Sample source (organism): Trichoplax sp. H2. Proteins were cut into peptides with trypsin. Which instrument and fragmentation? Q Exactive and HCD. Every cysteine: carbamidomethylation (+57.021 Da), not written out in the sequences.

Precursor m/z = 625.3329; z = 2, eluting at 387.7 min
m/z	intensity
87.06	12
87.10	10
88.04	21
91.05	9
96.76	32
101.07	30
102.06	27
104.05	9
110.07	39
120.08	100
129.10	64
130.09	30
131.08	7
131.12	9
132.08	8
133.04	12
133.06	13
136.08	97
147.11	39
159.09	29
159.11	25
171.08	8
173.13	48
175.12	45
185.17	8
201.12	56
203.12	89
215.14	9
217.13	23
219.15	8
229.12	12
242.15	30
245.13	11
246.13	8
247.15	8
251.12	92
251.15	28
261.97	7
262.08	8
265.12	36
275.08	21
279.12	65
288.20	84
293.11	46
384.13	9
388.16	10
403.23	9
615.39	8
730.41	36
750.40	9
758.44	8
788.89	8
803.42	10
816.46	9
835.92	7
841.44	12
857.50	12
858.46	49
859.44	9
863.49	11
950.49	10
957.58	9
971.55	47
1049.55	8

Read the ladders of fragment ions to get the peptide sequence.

With a charge of 2+, the precursor at m/z 625.3329 amounts to 1248.651 Da as a neutral molecule.

The y ions, taken from the C-terminus, build up from water plus a proton (19.018):
y1 175.12: +156.10 = R
y2 288.20: +113.08 = L/I
y3 403.23: +115.03 = D
y5 615.39: +212.16 = a gap that may be L/I + V (this step gives no order)
y6 730.41: +115.02 = D
y7 858.46: +128.05 = Q
y8 971.55: +113.09 = L/I
From the end of the y ladder to the whole peptide (MH+): 278.11 = a gap that may be D + Y, or F + M (this step gives no order)

What the steps support is <278.11>LQD<212.16>DLR; they leave the rest open. Read L as L or I.

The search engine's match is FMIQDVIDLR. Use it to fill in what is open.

FM accounts for the 278.11 gap (calc. 278.109).
VI accounts for the 212.16 gap (calc. 212.152).
Its calculated mass is 1248.654 Da, and the precursor gives 1248.651.

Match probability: 0.99
Assigned peaks:
imm(D) 88.04
imm(Q) 101.07
imm(M) 104.05
imm(F) 120.08
y1 175.12
a2 251.12
b2 279.12
y2 288.20
y3 403.23
y5 615.39
y6 730.41
y7-NH3 841.44
y7 858.46
y8 971.55